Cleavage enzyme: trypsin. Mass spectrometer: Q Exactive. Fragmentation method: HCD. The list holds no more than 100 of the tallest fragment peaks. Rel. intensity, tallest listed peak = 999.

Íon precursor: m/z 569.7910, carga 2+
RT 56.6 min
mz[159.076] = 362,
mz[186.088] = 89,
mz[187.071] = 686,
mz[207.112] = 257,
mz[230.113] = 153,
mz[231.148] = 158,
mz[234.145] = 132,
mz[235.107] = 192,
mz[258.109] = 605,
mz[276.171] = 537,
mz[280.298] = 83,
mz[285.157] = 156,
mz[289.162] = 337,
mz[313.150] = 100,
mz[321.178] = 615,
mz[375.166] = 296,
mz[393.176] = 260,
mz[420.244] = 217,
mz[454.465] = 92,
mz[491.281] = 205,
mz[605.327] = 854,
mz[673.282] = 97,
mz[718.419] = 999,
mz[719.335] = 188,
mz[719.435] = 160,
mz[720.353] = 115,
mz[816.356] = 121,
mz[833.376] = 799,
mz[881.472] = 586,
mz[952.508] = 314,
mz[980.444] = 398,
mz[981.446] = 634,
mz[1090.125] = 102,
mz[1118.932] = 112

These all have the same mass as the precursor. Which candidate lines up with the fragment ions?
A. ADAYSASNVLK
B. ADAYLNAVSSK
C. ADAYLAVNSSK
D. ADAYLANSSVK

ADAYLNAVSSK, choice B. b and y ions matched to peaks: 5 for A, 10 for B, 8 for C and 8 for D.

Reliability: 0.99
Peak labels: [(605.327, "y6"), (187.071, "b2"), (321.178, "y3"), (258.109, "b3"), (881.472, "y8"), (159.076, "a2"), (952.508, "y9"), (207.112, "int(AY-28)"), (420.244, "y4"), (491.281, "y5"), (235.107, "int(AY)"), (719.335, "b7"), (285.157, "int(NAV)"), (230.113, "a3"), (234.145, "y2"), (186.088, "int(NA)")]